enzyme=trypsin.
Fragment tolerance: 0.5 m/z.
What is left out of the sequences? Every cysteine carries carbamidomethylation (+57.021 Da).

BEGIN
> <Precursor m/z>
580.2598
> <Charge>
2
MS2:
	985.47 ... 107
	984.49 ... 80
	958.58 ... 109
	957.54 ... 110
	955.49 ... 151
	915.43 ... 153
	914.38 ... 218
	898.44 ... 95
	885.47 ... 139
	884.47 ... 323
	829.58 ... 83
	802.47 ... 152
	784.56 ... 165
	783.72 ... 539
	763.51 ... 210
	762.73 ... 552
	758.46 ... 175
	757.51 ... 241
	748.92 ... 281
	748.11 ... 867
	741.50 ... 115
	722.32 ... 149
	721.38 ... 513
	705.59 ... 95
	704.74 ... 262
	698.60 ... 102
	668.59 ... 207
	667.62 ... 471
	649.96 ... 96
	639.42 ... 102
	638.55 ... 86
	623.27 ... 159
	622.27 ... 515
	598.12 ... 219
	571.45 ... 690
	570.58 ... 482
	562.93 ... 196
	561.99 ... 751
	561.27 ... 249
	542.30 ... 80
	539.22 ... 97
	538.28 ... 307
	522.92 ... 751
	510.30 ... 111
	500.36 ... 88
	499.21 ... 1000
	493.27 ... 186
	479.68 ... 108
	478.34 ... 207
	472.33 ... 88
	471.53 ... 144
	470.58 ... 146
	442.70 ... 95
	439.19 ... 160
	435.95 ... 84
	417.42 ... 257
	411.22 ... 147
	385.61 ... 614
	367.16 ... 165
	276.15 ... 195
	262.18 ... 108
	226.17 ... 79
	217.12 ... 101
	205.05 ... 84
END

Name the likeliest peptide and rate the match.
GFAYVECASR
Conf.: firm

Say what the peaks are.
y2 262.18, y4 493.27, y5 622.27, y6 721.38, y7 884.47, y7^2 442.70, y8 955.49, y8^2 478.34, b2 205.05, b3 276.15, b4 439.19, b5 538.28, b8 898.44, b9 985.47, a4 411.22, parent-18^2 571.45, b5+i 539.22, y5+i 623.27, y6+i 722.32, y7+i 885.47

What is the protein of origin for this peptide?
RRM domain-containing protein (CHLRE_12g546700v5, A0A2K3D6H8), residues 790 to 799.

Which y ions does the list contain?
y2, y4, y5, y6, y7 and y8.

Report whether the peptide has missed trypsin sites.
No site was missed.

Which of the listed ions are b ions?
b2, b3, b4, b5, b8 and b9.